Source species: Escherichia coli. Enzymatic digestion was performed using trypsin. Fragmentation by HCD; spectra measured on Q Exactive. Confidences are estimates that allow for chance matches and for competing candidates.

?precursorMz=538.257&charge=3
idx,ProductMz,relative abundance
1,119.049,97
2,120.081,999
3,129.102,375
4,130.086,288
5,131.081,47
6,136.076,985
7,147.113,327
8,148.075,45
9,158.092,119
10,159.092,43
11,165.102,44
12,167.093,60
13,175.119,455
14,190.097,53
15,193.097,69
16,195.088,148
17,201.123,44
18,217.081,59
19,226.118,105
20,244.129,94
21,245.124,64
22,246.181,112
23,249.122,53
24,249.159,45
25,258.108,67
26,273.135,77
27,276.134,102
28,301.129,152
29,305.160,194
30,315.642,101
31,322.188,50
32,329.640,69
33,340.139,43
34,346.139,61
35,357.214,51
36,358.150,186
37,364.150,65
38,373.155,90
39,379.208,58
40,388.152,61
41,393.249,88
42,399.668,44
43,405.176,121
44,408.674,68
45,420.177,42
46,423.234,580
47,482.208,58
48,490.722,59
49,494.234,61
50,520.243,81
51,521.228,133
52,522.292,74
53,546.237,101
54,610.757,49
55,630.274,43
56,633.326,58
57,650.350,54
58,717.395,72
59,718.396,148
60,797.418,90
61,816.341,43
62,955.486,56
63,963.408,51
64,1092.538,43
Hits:
1. YGHYHSAFQEFVK (99%)
Monoisotopic mass: 1611.7470 Da | Cleavages seen: 10 of 12 | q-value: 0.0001 | Protein match: Protoporphyrinogen IX dehydrogenase [quinone] (hemG, P0ACB6) | Position in protein: 59-71
Assignments: 120.081 [imm(F)] | 129.102 [y1-H2O+] | 130.086 [y1-NH3+] | 136.076 [imm(Y)] | 147.113 [y1+] | 167.093 [int GH-CO] | 193.097 [a2+] | 195.088 [int GH] | 246.181 [y2+] | 258.108 [int QE] | 273.135 [int HY-CO] | 276.134 [int FQ] | 301.129 [int HY] | 329.640 [b5++] | 340.139 [b3-H2O+] | 358.150 [b3+] | 364.150 [b6-H2O++] | 373.155 [b6++] | 393.249 [y3+] | 399.668 [b7-H2O++] | 405.176 [int FQE] | 408.674 [b7++] | 482.208 [b8++] | 522.292 [y4+] | 546.237 [b9++] | 610.757 [b10++] | 633.326 [y5-NH3+] | 650.350 [y5+] | 797.418 [y6+] | 816.341 [b7+] | 955.486 [y8+] | 963.408 [b8+] | 1092.538 [y9+]